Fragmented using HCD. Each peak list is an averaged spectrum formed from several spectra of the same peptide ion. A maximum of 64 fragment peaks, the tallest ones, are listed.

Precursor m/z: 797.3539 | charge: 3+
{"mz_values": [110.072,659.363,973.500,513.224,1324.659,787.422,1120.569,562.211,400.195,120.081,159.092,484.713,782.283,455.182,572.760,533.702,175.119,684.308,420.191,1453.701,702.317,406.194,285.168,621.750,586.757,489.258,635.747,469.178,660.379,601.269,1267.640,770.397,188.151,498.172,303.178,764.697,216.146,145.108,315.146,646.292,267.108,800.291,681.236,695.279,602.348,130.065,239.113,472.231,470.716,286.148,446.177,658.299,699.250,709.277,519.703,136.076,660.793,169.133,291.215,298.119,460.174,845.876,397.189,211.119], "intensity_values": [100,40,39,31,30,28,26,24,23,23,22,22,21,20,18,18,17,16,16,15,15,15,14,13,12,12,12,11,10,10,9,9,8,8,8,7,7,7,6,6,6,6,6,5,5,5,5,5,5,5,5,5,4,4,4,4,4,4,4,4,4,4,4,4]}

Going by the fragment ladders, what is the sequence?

Precursor record: m/z 797.3539 | charge 3+ | neutral mass 2389.040 Da.

y ions: C-terminus first, starting mass water plus a proton (19.018):
y1 175.119: +156.101 = R
y2 303.178: +128.059 = Q
y3 489.258: +186.080 = W
y5 659.363: +170.105 = maybe A + V, or G + L/I; order not shown
y6 787.422: +128.059 = Q
y7 973.500: +186.078 = W
y8 1120.569: +147.069 = F
y9 1267.640: +147.071 = F
y10 1324.659: +57.019 = G
y11 1453.701: +129.042 = E
From: last y ion; to: whole peptide (MH+); difference: 936.35 = a gap that this step does not resolve

In the b series, reading runs from the N-terminus and begins at a proton (1.007):
b1 216.146: +215.139 = A with the terminal +144.10
b? 498.172: +282.026 = a gap that this step does not resolve
b? 699.250: +201.078 = maybe N + S; order not shown
b? 800.291: +101.041 = T

The complement of y 1453.701 lies 137.06 from b 800.291: H

Result: [iTRAQ4plex]-A[282.026 Da][201.078 Da]THEGFFWQ[170.105 Da]WQR, incomplete where a mass is shown.

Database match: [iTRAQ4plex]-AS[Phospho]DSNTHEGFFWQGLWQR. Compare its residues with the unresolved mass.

S[Phospho]D weighs 282.025, for the gap of 282.026.
SN weighs 201.075, for the gap of 201.078.
GL weighs 170.106, for the gap of 170.105.
Total: 2389.040 Da calculated, 2389.040 Da from the precursor.

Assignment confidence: 99%
Fragment annotation: 110.072: Imm-H, 120.081: Imm-F, 145.108: whole tag, 159.092: Imm-W, 175.119: y1, 188.151: a1, 211.119: internal TH-28, 216.146: b1, 239.113: internal TH, 267.108: internal HE, 285.168: b2-98, 286.148: y2-17, 303.178: y2, 315.146: internal WQ, 400.195: b3-98, 420.191: b7-98(2+), 460.174: b7-18(2+), 469.178: b7(2+), 472.231: y3-17, 484.713: b8-98(2+), 489.258: y3, 498.172: b3, 513.224: b9-98(2+), 533.702: b8(2+), 562.211: b9(2+), 586.757: b10-98(2+), 601.269: b5-98, 635.747: b10(2+), 659.363: y5, 681.236: b5-18, 699.250: b5, 702.317: b6-98, 709.277: b11(2+), 764.697: precursor-98(3+), 770.397: y6-17, 782.283: b6-18, 787.422: y6, 800.291: b6, 845.876: b14-98(2+), 973.500: y7, 1120.569: y8, 1267.640: y9, 1324.659: y10, 1453.701: y11